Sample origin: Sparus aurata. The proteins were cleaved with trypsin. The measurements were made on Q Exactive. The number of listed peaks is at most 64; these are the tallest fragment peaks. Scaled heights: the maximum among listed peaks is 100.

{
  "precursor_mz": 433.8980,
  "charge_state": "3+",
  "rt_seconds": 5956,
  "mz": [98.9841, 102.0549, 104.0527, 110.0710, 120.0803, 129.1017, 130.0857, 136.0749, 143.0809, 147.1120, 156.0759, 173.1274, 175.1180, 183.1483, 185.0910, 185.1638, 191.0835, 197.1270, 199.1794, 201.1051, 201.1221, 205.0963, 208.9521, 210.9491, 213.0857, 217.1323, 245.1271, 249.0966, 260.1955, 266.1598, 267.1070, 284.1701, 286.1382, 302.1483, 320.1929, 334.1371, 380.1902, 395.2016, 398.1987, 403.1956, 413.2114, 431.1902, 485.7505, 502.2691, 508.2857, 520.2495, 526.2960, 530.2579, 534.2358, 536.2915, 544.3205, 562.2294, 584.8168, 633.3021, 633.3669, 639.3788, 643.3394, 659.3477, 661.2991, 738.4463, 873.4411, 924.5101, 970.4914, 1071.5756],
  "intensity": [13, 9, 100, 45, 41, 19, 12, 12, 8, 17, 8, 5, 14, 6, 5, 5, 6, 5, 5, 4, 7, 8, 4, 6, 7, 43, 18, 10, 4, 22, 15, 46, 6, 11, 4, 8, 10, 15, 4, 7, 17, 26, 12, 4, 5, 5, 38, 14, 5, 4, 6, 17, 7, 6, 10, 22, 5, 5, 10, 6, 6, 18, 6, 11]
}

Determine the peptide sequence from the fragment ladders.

Given a precursor m/z of 433.8980 and a charge of 3+, the neutral mass equals 1298.672 Da.

y-ion ladder, read starting at the C-terminus, from H2O plus a proton (19.018):
y1 147.1120: +128.0942 = K
y2 284.1701: +137.0581 = H
y3 413.2114: +129.0413 = E
y4 526.2960: +113.0846 = L/I
y5 639.3788: +113.0828 = L/I
y6 738.4463: +99.0675 = V
y ion 924.5101: +186.0638 = a gap that could be W, or A + D, or E + G
y ion 1071.5756: +147.0655 = F
Spacing between the final y ion and MH+: 228.10 = a gap that could be D + L/I, or E + V, or M + P, or N + N

From the N-terminus, the b series, with one proton (1.007) as its origin:
b ion 562.2294: +561.2221 = a gap (residues unknown)
b ion 661.2991: +99.0697 = V

Reading, N- to C-terminus: [gap 228.10]F[gap 186.0638]VLLEHK (unresolved stretches are given as masses). L stands for leucine or isoleucine, which have the same mass.

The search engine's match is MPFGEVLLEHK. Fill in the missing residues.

- MP: calculated 228.093, observed 228.10
- GE: calculated 186.064, observed 186.0638
Calculated mass 1298.669 Da; observed 1298.672 Da.

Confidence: confident, 99%
Peak annotations: {"y_1": 147.1120, "y_2": 284.1701, "y_3": 413.2114, "y_4": 526.2960, "y_5": 639.3788, "y_5 2+": 320.1929, "y_6": 738.4463, "y_8": 924.5101, "y_9": 1071.5756, "y_9 2+": 536.2915, "y_10 2+": 584.8168, "b_5": 562.2294, "b_6": 661.2991, "y_1-H2O": 129.1017, "y_1-NH3": 130.0857, "y_2-H2O": 266.1598, "y_3-H2O": 395.2016, "y_4-H2O": 508.2857, "a_2": 201.1051, "a_5": 534.2358, "a_6": 633.3021, "int FG": 205.0963, "int PF-CO": 217.1323, "int PF": 245.1271, "int EH-H2O": 249.0966, "int EH": 267.1070, "int GEV": 286.1382, "int PFG": 302.1483, "int FGE": 334.1371, "int LEH": 380.1902, "int PFGE": 431.1902, "int PFGEV": 530.2579, "int PFGEVL": 643.3394, "immonium E": 102.0549, "immonium M": 104.0527, "immonium H": 110.0710, "immonium F": 120.0803}